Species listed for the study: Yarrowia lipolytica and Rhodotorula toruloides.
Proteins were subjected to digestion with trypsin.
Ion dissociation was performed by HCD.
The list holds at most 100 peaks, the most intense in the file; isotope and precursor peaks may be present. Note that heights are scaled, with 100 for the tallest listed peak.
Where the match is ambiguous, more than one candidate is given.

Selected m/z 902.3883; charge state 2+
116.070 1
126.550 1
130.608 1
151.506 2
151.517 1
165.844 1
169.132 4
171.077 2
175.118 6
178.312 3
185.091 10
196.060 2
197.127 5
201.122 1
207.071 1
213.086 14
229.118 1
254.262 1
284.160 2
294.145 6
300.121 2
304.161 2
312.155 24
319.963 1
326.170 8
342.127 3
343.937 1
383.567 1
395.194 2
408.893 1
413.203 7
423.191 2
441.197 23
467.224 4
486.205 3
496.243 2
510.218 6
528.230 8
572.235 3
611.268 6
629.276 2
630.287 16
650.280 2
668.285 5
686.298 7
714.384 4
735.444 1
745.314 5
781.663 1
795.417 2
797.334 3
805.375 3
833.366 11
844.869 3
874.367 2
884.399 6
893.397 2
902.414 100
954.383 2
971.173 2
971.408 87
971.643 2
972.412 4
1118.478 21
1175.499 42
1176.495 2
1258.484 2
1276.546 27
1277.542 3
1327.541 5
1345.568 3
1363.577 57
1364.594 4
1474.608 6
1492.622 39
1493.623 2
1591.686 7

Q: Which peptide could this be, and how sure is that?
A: DPVESTGFPEDYYER
Probability: 99%

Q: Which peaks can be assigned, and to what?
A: 175.118 is y1, 304.161 is y2, 467.224 is y3, 630.287 is y4, 745.314 is y5, 971.408 is y7, 486.205 is y7 2+, 1118.478 is y8, 1175.499 is y9, 1276.546 is y10, 1363.577 is y11, 1492.622 is y12, 1591.686 is y13, 844.869 is y14 2+, 213.086 is b2, 312.155 is b3, 441.197 is b4, 528.230 is b5, 629.276 is b6, 686.298 is b7, 833.366 is b8, 954.383 is y7-NH3, 1345.568 is y11-H2O, 1474.608 is y12-H2O, 294.145 is b3-H2O, 423.191 is b4-H2O, 510.218 is b5-H2O, 611.268 is b6-H2O, 668.285 is b7-H2O, 185.091 is a2, 284.160 is a3, 413.203 is a4, 805.375 is a8, 169.132 is internal PV-CO, 197.127 is internal PV, 201.122 is internal VE-CO, 229.118 is internal VE, 326.170 is internal PVE, 342.127 is internal PED, 972.412 is y7 iso1, 1176.495 is y9 iso1, 1277.542 is y10 iso1, 1493.623 is y12 iso1

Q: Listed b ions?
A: b2, b3, b4, b5, b6, b7 and b8.